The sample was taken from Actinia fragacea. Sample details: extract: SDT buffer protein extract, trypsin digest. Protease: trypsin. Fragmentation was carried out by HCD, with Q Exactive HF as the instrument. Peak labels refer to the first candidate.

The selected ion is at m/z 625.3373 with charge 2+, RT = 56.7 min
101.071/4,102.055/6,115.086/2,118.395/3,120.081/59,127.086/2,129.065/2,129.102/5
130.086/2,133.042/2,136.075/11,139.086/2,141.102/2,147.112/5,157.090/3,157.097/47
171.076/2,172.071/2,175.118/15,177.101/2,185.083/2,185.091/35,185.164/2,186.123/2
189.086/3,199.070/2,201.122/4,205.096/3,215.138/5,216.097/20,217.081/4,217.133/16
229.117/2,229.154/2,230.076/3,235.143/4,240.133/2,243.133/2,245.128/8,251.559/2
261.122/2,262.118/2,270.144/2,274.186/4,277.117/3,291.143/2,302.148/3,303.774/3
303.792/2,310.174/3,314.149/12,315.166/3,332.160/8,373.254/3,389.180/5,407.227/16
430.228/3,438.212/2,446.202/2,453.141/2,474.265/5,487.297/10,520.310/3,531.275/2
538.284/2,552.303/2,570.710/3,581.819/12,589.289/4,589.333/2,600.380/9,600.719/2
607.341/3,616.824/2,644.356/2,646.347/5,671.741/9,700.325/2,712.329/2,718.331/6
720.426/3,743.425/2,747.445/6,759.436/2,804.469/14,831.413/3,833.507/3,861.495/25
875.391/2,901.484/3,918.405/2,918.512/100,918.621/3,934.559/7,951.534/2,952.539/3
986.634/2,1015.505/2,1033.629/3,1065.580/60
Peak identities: 120.081 (imm F), 157.097 (a2), 172.071 (internal GGG), 175.118 (y1), 177.101 (internal FG-CO), 185.091 (b2), 205.096 (internal FG), 217.133 (internal PF-CO), 245.128 (internal PF), 262.118 (internal FGG), 274.186 (y2), 302.148 (internal PFG), 314.149 (b3-H2O), 332.160 (b3), 373.254 (y3), 389.180 (b4), 446.202 (b5), 487.297 (y4), 581.819 (y11^2), 600.380 (y5), 616.824 (parent-NH3^2), 747.445 (y6), 804.469 (y7), 861.495 (y8), 901.484 (y9-NH3), 918.512 (y9), 1065.580 (y10)
Proposed peptide: SPFGGGFINVVR, 0.99
PTMs: none | Chemical formula: C58H88N16O15 | Calculated mass: 1248.6615 Da | Intensity explained: 66% | Bonds covered: 11 of 11 | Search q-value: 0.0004 | Cleavage: one end was not made by the enzyme | Stretches of unproven order: none